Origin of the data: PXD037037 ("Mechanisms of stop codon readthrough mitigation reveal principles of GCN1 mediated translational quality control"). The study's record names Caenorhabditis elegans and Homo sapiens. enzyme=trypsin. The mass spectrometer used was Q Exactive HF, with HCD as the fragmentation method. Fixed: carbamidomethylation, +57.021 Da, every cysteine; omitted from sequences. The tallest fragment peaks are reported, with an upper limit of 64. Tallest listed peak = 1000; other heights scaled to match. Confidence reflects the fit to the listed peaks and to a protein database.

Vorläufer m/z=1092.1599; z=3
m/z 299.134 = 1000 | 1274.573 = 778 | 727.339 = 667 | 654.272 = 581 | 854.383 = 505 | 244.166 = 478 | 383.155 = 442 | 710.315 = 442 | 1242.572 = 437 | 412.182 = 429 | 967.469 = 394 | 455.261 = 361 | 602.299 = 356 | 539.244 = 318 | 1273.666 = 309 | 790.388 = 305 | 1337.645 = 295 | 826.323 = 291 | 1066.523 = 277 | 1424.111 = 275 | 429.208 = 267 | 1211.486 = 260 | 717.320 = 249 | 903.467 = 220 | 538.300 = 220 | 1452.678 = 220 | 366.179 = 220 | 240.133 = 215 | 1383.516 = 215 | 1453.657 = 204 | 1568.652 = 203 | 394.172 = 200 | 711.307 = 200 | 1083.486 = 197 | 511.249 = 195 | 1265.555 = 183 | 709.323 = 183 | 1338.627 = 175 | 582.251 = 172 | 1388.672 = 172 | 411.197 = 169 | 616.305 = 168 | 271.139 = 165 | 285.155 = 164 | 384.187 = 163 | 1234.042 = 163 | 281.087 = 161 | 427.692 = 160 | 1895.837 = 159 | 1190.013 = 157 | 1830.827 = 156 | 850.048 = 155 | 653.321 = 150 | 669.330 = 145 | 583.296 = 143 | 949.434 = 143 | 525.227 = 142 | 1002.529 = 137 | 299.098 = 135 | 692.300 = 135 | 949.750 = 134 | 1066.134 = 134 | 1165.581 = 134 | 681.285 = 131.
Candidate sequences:
1. GSLGNP[Oxidation]GQP[Oxidation]GPDGVDGDNGVDGDVVIHDM[Oxidation]PNPK | 35%
Neutral mass: 3273.458 Da
Fragment matches:
m/z 299.134 = 1000 internal-P[Oxidation]GQ | 1274.573 = 778 y25²⁺ | 727.339 = 667 b8 | 654.272 = 581 ? | 854.383 = 505 y7 | 244.166 = 478 y2 | 383.155 = 442 internal-P[Oxidation]GPD | 710.315 = 442 b8-NH3 | 1242.572 = 437 y25-CH4SO²⁺ | 412.182 = 429 b5-NH3 | 967.469 = 394 y8 | 455.261 = 361 y4 | 602.299 = 356 y5 | 539.244 = 318 internal-P[Oxidation]GPDGV | 1273.666 = 309 ? | 790.388 = 305 y7-CH4SO | 1337.645 = 295 y12 | 826.323 = 291 ? | 1066.523 = 277 y9 | 1424.111 = 275 ? | 429.208 = 267 b5 | 1211.486 = 260 ? | 717.320 = 249 y6 | 903.467 = 220 y8-CH4SO | 538.300 = 220 y5-CH4SO | 1452.678 = 220 y13 | 366.179 = 220 internal-IHD | 240.133 = 215 b3-H2O | 1383.516 = 215 ? | 1453.657 = 204 ? | 1568.652 = 203 ? | 394.172 = 200 ? | 711.307 = 200 ? | 1083.486 = 197 y21²⁺ | 511.249 = 195 ? | 1265.555 = 183 b14 | 709.323 = 183 b8-H2O | 1338.627 = 175 ? | 582.251 = 172 b7-NH3 | 1388.672 = 172 y13-CH4SO | 411.197 = 169 b5-H2O | 616.305 = 168 ? | 271.139 = 165 internal-NGV | 285.155 = 164 internal-LGN | 384.187 = 163 ? | 1234.042 = 163 ? | 281.087 = 161 ? | 427.692 = 160 y7²⁺ | 1895.837 = 159 ? | 1190.013 = 157 ? | 1830.827 = 156 ? | 850.048 = 155 ? | 653.321 = 150 y6-CH4SO | 669.330 = 145 y12²⁺ | 583.296 = 143 y10²⁺ | 949.434 = 143 ? | 525.227 = 142 b6-NH3 | 1002.529 = 137 y9-CH4SO | 299.098 = 135 ? | 692.300 = 135 ? | 949.750 = 134 ? | 1066.134 = 134 ? | 1165.581 = 134 y10 | 681.285 = 131 ?.